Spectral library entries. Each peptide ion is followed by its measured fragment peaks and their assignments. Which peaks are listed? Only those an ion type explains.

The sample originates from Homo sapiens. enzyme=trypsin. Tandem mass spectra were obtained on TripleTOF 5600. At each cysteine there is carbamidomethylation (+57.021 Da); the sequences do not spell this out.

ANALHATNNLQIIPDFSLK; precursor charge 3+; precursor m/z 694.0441
706.385;100 (y6)
907.433;38 (b9)
1060.609;29 (y9)
819.460;29 (y7)
902.471;25 (b17-17^2+)
494.292;25 (y4)
1020.533;24 (b10)
1148.604;23 (b11)
120.082;20 (imm F)
454.221;19 (b9^2+)
932.536;19 (y8)
793.391;18 (b8)
510.772;15 (b10^2+)
86.094;14 (imm L/I)
631.333;13 (b12^2+)
353.695;13 (y6^2+)
679.375;13 (b13-17^2+)
578.314;11 (b6)
609.327;11 (y5)
890.416;11 (b9-17)
Chance of being right: 99%